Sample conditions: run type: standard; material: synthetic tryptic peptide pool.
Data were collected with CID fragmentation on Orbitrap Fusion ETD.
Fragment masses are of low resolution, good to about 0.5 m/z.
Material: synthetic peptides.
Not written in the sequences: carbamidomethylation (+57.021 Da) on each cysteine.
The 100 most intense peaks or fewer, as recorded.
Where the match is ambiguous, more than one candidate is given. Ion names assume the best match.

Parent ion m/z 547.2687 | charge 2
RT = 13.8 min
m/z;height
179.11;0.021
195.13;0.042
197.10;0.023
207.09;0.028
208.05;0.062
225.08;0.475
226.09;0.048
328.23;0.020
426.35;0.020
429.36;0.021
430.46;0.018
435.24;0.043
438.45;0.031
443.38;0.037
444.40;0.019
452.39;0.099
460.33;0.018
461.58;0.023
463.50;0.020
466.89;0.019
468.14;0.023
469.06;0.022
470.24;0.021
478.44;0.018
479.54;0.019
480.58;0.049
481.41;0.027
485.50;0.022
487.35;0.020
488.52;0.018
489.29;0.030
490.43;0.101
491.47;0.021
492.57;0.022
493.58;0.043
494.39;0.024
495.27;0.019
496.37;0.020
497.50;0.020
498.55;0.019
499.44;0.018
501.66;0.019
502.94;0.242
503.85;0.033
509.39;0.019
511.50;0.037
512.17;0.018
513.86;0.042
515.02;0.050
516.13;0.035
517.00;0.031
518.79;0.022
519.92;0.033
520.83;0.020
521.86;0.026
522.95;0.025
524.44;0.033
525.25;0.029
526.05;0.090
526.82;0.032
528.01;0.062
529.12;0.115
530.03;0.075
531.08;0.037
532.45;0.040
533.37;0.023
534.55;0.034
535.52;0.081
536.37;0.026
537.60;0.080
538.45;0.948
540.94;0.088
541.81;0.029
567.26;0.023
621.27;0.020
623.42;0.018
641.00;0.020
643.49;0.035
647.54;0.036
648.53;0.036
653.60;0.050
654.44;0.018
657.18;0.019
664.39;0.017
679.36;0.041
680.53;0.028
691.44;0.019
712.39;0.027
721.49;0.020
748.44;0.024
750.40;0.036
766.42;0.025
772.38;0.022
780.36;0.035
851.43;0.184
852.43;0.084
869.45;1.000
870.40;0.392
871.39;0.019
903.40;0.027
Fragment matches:
| m/z | ion |
|---|---|
| 429.36 | y4 |
| 772.38 | y7 +ETL |
| 869.45 | y8 +P |
| 225.08 | b2 +SH |
| 766.42 | b7 |
| 903.40 | b8 +H |
| 452.39 | b8++ |
| 502.94 | b9++ +T |
| 851.43 | y8-H2O |
| 207.09 | b2-H2O |
| 748.44 | b7-H2O |
| 197.10 | a2 |
| 538.45 | parent-H2O++ |
| 852.43 | y8-H2O 13C |
| 870.40 | y8 13C |
Hits:
  SHPETLTHTA - 99%
Modified residues: none; Elemental formula: C46H72N14O17; Monoisotopic mass: 1092.5200 Da; Precursor error: +2.6 ppm; Intensity explained: 56%; Cleavages seen: 6 of 9; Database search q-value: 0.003; Neutral mass: 1092.523 Da; Termini: one end was not made by the enzyme